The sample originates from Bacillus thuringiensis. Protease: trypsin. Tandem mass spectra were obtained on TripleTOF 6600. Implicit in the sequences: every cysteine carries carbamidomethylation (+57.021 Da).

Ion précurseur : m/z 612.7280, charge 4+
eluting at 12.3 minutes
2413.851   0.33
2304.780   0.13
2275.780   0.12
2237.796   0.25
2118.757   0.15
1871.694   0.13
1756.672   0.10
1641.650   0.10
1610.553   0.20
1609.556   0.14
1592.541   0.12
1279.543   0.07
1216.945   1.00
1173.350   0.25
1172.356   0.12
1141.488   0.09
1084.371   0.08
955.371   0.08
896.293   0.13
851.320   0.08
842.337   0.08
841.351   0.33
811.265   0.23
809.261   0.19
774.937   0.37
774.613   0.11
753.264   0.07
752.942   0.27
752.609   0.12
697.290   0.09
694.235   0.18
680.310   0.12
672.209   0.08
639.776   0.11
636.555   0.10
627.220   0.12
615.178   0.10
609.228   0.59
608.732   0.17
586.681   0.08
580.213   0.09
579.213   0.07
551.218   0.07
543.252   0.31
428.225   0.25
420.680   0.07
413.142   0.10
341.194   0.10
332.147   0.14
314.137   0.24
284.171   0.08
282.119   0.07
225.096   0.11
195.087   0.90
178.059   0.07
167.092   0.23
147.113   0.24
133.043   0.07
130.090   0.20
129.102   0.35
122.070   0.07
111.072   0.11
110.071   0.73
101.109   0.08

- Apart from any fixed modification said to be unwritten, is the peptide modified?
  Negative.

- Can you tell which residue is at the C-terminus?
  K, that is, lysine.

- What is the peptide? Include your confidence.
  HGHSCDDSCDHGKDCHDSGHK [99%]

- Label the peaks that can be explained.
  b2 195.087
imm H 110.071
y1-18 129.102
y5 543.252
y4 428.225
b3-18 314.137
y1 147.113
a2 167.092
b7 809.261
b6 694.235
b3 332.147
b8 896.293
y6 680.310
y3 341.194
y8 955.371
y2 284.171
a5 551.218
imm C(cam) 133.043
int. GHS 282.119
y7^2 420.680
b5 579.213

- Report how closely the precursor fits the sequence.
  The calculated value is m/z 612.7278, and the resulting error is +0.3 ppm.

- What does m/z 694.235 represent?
  The signal at m/z 694.235 is annotated b6: the first 6 residues (HGHSCD), charge 1+.

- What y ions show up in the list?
  y1, y2, y3, y4, y5, y6, y7 and y8.

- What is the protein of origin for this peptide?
  Exosporium protein ExsB (exsB, A0AAW4HQA5), residues 144 to 164; the same sequence is also encoded elsewhere (other genes: 2).